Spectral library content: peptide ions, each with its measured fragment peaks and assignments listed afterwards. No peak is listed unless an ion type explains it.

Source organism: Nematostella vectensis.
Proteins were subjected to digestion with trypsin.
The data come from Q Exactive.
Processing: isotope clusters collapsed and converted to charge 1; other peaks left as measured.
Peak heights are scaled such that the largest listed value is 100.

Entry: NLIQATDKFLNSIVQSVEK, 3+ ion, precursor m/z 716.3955
x=173.129 | height=17 | ion=int(SI-CO)
x=183.113 | height=21 | ion=int(SI-H2O)
x=200.103 | height=14 | ion=int(QA)
x=200.139 | height=100 | ion=a2
x=201.123 | height=34 | ion=int(SI)
x=228.134 | height=55 | ion=b2
x=229.118 | height=22 | ion=int(VE)
x=242.150 | height=14 | ion=int(IQ)
x=258.145 | height=10 | ion=y2-H2O
x=276.157 | height=10 | ion=y2
x=341.219 | height=41 | ion=b3
x=462.253 | height=19 | ion=y4
x=573.291 | height=8 | ion=y5-NH3
x=590.318 | height=18 | ion=y5
x=689.383 | height=50 | ion=y6
x=802.468 | height=17 | ion=y7
x=889.500 | height=31 | ion=y8
x=1003.539 | height=43 | ion=y9
x=1031.545 | height=8 | ion=b9
x=1116.620 | height=36 | ion=y10
x=1263.695 | height=24 | ion=y11
x=1607.868 | height=13 | ion=y14
x=1660.882 | height=12 | ion=y15-H2O
x=1678.893 | height=43 | ion=y15
x=1788.941 | height=46 | ion=y16-H2O
x=1806.967 | height=37 | ion=y16
x=1920.037 | height=62 | ion=y17
Confidence: almost certain, 99%

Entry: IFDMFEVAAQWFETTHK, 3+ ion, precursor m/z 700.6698
x=147.113 | height=12 | ion=y1
x=159.092 | height=24 | ion=immonium W
x=233.165 | height=92 | ion=a2
x=261.159 | height=22 | ion=b2
x=376.186 | height=49 | ion=b3
x=394.143 | height=15 | ion=int(FDM)
x=486.272 | height=13 | ion=y4
x=523.186 | height=25 | ion=int(DMFE)
x=615.310 | height=11 | ion=y5
x=762.375 | height=38 | ion=y6
x=948.453 | height=70 | ion=y7
x=1147.551 | height=34 | ion=y9
x=1218.595 | height=100 | ion=y10
Confidence: almost certain, 99%